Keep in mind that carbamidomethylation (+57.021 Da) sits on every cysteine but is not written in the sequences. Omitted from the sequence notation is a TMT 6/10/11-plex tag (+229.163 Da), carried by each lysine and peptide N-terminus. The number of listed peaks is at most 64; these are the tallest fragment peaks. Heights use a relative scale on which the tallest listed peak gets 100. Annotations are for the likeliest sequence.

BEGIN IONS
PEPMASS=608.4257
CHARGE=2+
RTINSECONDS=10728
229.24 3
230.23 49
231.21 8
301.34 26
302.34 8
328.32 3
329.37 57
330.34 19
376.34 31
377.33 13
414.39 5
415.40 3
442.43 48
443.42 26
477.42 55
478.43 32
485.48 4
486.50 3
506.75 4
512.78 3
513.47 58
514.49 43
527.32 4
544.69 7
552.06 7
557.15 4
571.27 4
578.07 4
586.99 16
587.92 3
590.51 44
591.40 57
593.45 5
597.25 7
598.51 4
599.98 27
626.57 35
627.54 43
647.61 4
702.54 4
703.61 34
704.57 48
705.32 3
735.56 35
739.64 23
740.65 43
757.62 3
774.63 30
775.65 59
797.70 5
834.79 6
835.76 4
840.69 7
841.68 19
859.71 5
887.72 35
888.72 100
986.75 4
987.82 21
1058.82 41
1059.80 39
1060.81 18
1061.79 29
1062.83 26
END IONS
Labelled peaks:
m/z 376.34: y(1)
m/z 477.42: y(2)
m/z 590.51: y(3)
m/z 703.61: y(4)
m/z 774.63: y(5)
m/z 887.72: y(6)
m/z 329.37: b(1)
m/z 442.43: b(2)
m/z 513.47: b(3)
m/z 626.57: b(4)
m/z 739.64: b(5)
m/z 840.69: b(6)
m/z 757.62: y(5)-NH3
m/z 301.34: a(1)
m/z 414.39: a(2)
m/z 485.48: a(3)
m/z 598.51: a(4)
Possible identities:
- VLALLTK [near certain]
PTMs: only the fixed ones | Mass error: +0.0 ppm | Protein: Neurobeachin-like protein 2 (NBEAL2, Q6ZNJ1) | Location: 107-113 | Species: Homo sapiens | Order taken from the database: none

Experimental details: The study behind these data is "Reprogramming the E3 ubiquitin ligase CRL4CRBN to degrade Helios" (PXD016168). Species sampled: Homo sapiens. The digestion used trypsin. MS2 spectra: CID, acquired on Orbitrap Fusion Lumos. Fragment m/z values are accurate only to about 0.5.